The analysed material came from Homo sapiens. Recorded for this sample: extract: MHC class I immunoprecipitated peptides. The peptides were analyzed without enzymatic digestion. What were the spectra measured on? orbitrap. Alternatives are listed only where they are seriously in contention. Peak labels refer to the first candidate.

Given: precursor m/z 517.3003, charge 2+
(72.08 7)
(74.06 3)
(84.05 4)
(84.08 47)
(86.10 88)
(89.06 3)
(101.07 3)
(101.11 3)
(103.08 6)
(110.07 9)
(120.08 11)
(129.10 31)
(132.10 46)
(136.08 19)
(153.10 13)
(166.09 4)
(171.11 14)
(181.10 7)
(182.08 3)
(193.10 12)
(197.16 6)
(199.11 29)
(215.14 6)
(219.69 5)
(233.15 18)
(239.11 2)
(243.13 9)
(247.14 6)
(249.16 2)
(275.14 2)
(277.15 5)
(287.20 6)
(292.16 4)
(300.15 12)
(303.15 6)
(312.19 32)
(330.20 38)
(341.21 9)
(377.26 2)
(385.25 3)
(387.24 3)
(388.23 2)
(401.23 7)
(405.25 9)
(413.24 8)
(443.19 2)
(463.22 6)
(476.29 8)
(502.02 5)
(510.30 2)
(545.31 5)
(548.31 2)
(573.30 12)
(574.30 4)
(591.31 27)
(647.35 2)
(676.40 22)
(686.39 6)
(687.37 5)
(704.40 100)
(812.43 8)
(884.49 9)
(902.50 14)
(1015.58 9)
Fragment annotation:
132.10,y1
233.15,y2
330.20,y3
292.16,b2
405.25,b3
476.29,b4
591.31,b5
704.40,b6
401.23,b7^2
902.50,b8
215.14,y2-H2O
312.19,y3-H2O
275.14,b2-NH3
387.24,b3-H2O
573.30,b5-H2O
686.39,b6-H2O
687.37,b6-NH3
884.49,b8-H2O
101.11,a1
377.26,a3
676.40,a6
171.11,PT-CO internal
181.10,PT-H2O internal
199.11,PT internal
249.16,YL-CO internal
277.15,YL internal
300.15,LAD internal
413.24,LADL internal
463.22,YLAD internal
74.06,imm T
84.08,imm K-NH3
86.10,imm L/I
136.08,imm Y
Shortlist:
* KYLADLPTL (very high)
Modified residues: none
Formula: C49H80N10O14
Monoisotopic mass: 1032.5855 Da
Error: +0.5 ppm
Matched intensity: 76%
Precursor neutral mass: 1032.586 Da
Order not shown by the fragments: K1-Y2